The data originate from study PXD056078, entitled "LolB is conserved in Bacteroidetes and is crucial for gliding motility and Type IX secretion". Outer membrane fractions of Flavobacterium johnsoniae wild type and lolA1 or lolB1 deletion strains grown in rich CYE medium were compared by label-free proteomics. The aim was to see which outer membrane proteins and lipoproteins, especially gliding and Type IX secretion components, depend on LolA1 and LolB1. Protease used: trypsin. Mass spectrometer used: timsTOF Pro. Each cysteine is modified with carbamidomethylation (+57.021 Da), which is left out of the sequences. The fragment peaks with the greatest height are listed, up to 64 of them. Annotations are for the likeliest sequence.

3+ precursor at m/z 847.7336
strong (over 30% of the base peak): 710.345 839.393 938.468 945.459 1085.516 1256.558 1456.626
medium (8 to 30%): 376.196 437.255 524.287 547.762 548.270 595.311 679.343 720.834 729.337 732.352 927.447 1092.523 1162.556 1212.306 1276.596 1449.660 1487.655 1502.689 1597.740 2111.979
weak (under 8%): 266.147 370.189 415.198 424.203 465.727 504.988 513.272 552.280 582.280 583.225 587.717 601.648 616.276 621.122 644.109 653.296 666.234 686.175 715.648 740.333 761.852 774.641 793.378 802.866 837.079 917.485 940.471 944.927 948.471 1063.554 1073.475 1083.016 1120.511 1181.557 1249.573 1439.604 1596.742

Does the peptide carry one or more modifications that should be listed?
Modifications to report: none.

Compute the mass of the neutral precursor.
A neutral mass of 2540.179 Da follows from (m/z − 1.00728) × 3.

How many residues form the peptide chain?
Residue count: 23.

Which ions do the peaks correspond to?
y3 +YVR = 437.255, y4 +S = 524.287, y5 +A = 595.311, y6 +D = 710.345, y7 +E = 839.393, y8 +V = 938.468, y9 +F = 1085.516, y12 +SNY = 1449.660, y13 +F = 1596.742, y18 = 2111.979, y20^2 +GA = 1120.511, b8 = 732.352, b10 +NV = 945.459, b11 +F = 1092.523, y10-17^2 = 616.276, y19-18^2 = 1083.016, b6-18 = 513.272, b10-18 = 927.447, b12-17 = 1162.556, b13-17 = 1276.596

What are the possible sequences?
- VTTGATSNNVFSNYFVEDASYVR (prob. 99%)

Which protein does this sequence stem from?
SusC-like TonB-dependent receptor (Fjoh_2431, A5FH56), residues 915 to 937.